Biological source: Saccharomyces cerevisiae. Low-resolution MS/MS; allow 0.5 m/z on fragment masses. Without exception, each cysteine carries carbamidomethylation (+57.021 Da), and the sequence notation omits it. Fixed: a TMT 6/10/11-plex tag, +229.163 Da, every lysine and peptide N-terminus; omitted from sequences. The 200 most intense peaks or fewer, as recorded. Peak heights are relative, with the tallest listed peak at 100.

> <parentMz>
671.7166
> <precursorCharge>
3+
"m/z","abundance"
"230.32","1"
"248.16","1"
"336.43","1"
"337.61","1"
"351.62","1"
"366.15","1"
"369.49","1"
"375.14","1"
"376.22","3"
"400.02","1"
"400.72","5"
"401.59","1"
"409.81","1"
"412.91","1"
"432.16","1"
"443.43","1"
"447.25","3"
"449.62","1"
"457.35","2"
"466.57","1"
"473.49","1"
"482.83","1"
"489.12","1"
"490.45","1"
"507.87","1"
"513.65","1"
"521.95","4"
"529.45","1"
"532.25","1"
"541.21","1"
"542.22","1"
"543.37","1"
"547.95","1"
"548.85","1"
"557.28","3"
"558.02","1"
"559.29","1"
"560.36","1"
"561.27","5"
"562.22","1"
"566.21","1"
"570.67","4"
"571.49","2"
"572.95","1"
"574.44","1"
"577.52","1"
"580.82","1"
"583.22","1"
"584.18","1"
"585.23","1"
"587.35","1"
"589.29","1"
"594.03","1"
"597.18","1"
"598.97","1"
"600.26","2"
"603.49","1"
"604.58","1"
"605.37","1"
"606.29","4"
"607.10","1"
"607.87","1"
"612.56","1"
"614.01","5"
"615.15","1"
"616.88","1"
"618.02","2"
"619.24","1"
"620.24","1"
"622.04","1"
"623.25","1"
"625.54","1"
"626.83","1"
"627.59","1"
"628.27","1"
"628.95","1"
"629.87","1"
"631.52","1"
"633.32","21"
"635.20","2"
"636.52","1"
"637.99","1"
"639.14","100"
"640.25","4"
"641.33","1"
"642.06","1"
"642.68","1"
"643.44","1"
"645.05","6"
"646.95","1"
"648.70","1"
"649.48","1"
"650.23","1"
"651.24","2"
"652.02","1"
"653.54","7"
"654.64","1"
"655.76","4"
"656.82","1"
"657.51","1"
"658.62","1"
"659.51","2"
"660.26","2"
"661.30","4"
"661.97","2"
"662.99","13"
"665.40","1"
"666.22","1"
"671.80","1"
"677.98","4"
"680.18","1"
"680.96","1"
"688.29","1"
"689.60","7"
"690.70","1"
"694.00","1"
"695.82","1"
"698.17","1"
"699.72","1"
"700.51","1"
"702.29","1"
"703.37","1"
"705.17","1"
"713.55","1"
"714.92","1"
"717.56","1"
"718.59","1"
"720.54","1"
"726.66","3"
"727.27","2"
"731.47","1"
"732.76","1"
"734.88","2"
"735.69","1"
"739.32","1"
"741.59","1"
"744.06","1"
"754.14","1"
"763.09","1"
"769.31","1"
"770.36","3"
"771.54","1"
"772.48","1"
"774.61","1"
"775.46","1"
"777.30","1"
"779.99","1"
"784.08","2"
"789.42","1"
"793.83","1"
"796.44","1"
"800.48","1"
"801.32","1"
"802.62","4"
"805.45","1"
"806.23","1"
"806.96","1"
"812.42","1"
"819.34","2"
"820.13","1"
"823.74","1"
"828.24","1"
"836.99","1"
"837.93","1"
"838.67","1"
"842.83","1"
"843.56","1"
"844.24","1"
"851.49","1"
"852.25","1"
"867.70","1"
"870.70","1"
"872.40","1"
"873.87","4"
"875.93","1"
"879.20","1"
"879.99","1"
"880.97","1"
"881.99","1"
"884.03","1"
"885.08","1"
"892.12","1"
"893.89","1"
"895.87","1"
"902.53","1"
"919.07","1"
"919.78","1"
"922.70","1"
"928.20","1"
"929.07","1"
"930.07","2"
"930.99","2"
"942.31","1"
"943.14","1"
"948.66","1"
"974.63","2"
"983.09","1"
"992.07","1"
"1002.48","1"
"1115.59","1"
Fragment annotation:
  376.22 y1
  447.25 y2
  561.27 y3
  689.60 y4
  802.62 y5
  606.29 b7^2+
  662.99 b8^2+
  784.08 b10^2+
  400.72 b4-98^2+
  457.35 b5-98^2+
  521.95 b6-98^2+
  557.28 b7-98^2+
  614.01 b8-98^2+
  677.98 b9-98^2+
  734.88 b10-98^2+
  770.36 b11-98^2+
  633.32 y9-17^2+ or y9-18^2+
  639.14 parent-98^3+
  562.22 y3 iso1
  690.70 y4 iso1
Interpretation: KSGS(ph)LEALQNAK
Probability correct: 70%
Alternative assignments: KS(ph)GSLEALQNAK [30%]
Observed mass: 2012.128 Da